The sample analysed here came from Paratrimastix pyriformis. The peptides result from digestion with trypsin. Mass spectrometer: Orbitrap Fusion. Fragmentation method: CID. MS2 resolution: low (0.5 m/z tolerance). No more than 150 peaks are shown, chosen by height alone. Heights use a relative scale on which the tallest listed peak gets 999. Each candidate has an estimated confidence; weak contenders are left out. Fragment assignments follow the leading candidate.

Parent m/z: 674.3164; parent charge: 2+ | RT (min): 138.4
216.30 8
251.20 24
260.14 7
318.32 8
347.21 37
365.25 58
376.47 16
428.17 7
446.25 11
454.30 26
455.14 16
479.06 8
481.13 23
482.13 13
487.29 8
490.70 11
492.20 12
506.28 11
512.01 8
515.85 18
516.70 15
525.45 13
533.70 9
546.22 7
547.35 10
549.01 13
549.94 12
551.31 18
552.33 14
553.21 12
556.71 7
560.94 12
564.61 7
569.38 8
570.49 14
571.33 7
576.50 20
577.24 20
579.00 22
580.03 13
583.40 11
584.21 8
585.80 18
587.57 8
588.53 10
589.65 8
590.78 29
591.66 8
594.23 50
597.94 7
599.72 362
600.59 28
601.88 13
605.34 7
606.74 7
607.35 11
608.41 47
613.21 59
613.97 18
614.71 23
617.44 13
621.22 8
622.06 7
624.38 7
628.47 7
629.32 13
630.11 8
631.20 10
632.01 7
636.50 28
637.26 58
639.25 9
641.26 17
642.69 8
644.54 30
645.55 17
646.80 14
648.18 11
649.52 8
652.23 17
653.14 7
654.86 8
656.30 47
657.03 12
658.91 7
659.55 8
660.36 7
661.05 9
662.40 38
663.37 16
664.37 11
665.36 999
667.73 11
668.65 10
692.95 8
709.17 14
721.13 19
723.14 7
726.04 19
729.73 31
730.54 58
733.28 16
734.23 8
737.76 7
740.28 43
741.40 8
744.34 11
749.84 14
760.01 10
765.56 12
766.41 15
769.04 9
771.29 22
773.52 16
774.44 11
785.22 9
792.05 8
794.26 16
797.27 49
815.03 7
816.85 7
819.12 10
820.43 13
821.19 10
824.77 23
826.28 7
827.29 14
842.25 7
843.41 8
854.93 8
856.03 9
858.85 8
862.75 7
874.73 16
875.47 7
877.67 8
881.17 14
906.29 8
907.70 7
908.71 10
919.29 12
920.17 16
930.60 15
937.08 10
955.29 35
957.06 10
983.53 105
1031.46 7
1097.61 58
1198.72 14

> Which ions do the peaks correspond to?
251.20 is y2 +TM, 365.25 is y3 +N, 608.41 is y5 +GW, 771.29 is y6 +Y, 983.53 is b6, 1097.61 is b7 +N, 347.21 is y3-H2O, 665.36 is precursor-H2O 2+

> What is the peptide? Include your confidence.
* [TMT6plex]-FEAYGWNTM (confident)

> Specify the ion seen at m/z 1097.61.
For m/z 1097.61, the assignment is b7: the first 7 residues (FEAYGWN), charge 1+.

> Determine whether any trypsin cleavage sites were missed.
It has none.

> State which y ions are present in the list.
y2, y3, y5 and y6.